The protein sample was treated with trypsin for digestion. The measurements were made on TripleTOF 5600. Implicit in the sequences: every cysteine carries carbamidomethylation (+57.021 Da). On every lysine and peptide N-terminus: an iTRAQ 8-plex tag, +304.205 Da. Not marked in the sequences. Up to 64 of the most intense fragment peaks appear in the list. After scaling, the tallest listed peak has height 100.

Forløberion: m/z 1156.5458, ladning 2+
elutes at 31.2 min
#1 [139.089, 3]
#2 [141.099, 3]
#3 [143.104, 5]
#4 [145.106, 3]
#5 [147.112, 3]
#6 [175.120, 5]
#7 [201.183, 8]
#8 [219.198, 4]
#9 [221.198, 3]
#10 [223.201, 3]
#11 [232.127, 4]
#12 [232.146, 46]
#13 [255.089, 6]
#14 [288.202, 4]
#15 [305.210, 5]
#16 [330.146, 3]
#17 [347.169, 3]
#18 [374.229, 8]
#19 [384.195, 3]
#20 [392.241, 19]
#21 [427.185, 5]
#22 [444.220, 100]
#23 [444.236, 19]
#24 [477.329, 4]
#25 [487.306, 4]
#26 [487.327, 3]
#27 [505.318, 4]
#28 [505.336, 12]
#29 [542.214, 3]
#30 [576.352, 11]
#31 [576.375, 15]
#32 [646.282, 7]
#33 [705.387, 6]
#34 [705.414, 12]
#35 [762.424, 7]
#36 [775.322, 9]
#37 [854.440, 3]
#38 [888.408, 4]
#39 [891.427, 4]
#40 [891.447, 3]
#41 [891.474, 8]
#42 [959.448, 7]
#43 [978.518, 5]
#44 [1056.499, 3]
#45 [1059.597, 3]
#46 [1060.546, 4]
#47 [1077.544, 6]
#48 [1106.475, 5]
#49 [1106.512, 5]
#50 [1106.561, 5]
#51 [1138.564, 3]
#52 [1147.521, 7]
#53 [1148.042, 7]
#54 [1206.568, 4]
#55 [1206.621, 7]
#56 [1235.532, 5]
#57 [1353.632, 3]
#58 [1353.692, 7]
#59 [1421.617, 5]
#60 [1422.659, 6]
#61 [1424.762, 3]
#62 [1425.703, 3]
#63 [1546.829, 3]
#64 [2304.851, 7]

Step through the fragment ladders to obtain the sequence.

With m/z 1156.5458 and charge 2+, the precursor has a neutral mass of 2311.077 Da.

With water plus a proton (19.018) as the starting point, the y ladder from the C-terminus reads:
y1 175.120: +156.102 = R
y3 347.169: +172.049 = a gap that fits D + G (order open)
y4 444.220: +97.051 = P
y6 646.282: +202.062 = a gap that fits A + M, or D + S (order open)
y7 775.322: +129.040 = E
y8 888.408: +113.086 = L/I
y9 959.448: +71.040 = A
y10 1106.512: +147.064 = F
From the last y ion to the whole peptide (MH+): 1205.57 = residues not identified by this step

b ions read from the N-terminal end; the starting point is a proton (1.007):
b1 392.241: +391.234 = S with the terminal +304.21
b2 505.336: +113.095 = L/I
b3 576.375: +71.039 = A
b4 705.414: +129.039 = E
b5 762.424: +57.010 = G
b6 891.474: +129.050 = E
b7 978.518: +87.044 = S
b9 1206.621: +228.103 = a gap that fits D + L/I, or E + V, or M + P, or N + N (order open)
b10 1353.692: +147.071 = F

Reading, N- to C-terminus: SLAEGES{228.103}FALE{202.062}P{172.049}R (unresolved stretches are given as masses). L is written for L/I.

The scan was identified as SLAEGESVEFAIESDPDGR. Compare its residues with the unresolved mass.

VE accounts for the 228.103 gap (calc. 228.111).
SD accounts for the 202.062 gap (calc. 202.059).
DG accounts for the 172.049 gap (calc. 172.048).
Calculated mass 2311.112 Da; observed 2311.077 Da.

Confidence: firm, 99%
Fragment ions:
* 175.120 = y1
* 347.169 = y3
* 444.220 = y4
* 646.282 = y6
* 775.322 = y7
* 888.408 = y8
* 959.448 = y9
* 1106.512 = y10
* 392.241 = b1
* 505.336 = b2
* 576.375 = b3
* 705.414 = b4
* 762.424 = b5
* 891.474 = b6
* 978.518 = b7
* 1206.621 = b9
* 1353.692 = b10
* 330.146 = y3-NH3
* 542.214 = y5-NH3
* 487.327 = b2-H2O
* 477.329 = a2
* 1148.042 = precursor-NH3++